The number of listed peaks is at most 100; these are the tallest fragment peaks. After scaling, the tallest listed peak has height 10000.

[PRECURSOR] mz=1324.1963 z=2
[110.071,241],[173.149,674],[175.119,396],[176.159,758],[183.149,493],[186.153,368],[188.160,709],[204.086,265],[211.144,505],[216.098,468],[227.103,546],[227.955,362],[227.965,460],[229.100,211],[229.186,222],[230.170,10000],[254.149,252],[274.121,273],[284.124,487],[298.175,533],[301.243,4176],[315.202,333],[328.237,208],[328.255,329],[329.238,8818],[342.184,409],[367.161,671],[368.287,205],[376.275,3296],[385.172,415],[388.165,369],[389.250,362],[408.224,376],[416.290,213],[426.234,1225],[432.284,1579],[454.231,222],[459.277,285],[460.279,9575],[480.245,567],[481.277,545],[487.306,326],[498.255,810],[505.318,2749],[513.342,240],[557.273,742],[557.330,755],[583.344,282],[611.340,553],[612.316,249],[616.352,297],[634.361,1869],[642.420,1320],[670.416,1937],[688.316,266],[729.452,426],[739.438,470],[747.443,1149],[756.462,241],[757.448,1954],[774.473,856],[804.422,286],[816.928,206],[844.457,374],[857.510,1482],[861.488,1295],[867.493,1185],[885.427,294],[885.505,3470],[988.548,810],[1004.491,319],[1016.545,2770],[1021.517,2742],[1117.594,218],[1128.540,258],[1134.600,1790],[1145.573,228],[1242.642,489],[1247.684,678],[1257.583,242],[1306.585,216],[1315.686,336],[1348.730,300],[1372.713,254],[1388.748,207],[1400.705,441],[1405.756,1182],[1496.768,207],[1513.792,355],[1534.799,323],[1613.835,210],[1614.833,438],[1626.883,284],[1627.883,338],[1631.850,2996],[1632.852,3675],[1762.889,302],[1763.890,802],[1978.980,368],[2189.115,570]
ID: [TMT6plex]-VMPLSQMPEGTIIC[Carbamidomethyl]NLEEK[TMT6plex] (prob. 0.99)
Modifications: a TMT 6/10/11-plex tag on the N-terminus, carbamidomethylation on C14 and a TMT 6/10/11-plex tag on K19 | Chemical formula: C109[13C]8H197N25[15N]2O35S3 | Precursor error: -2.1 ppm | Intensity explained: 85% | Bonds covered: 18 of 18
Peak annotations: int(PL-CO) = 183.149, int(PL) = 211.144, int(SQ) = 216.098, int(PE) = 227.103, int(MP) = 229.100, tag ion = 230.170, int(IC[Carbamidomethyl]) = 274.121, int(PEG) = 284.124, int(PLS) = 298.175, a1 = 301.243, b1 = 329.238, int(MPL) = 342.184, y1 = 376.275, int(PEGT) = 385.172, int(IC[Carbamidomethyl]N) = 388.165, int(PLSQ) = 426.234, a2 = 432.284, b2 = 460.279, y2-H2O = 487.306, int(PEGTI) = 498.255, y2 = 505.318, int(PLSQM) = 557.273, b3 = 557.330, int(PEGTII) = 611.340, y3-H2O = 616.352, y3 = 634.361, a4 = 642.420, b4 = 670.416, a5 = 729.452, b5-H2O = 739.438, y4 = 747.443, b5 = 757.448, y5-NH3 = 844.457, a6 = 857.510, y5 = 861.488, b6-H2O = 867.493, b6 = 885.505, a7 = 988.548, y6-NH3 = 1004.491, b7 = 1016.545, y6 = 1021.517, y7 = 1134.600, b9 = 1242.642, y8 = 1247.684, parent-NH3++ = 1315.686, y9 = 1348.730, a11 = 1372.713, b11 = 1400.705, y10 = 1405.756, b12-NH3 = 1496.768, b12 = 1513.792, y11 = 1534.799, y12-H2O = 1613.835, y12-NH3 = 1614.833, b13 = 1626.883, b13 isotope = 1627.883, y12 = 1631.850, y12 isotope = 1632.852, y13 = 1762.889

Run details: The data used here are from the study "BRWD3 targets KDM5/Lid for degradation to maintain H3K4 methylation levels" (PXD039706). The specimen is from Drosophila melanogaster. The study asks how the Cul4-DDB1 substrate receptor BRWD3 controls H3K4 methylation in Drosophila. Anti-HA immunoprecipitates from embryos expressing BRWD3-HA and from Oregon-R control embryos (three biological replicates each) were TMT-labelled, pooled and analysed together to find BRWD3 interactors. Peptides were generated by digestion with trypsin. Instrument: Orbitrap Fusion (fragmentation by HCD).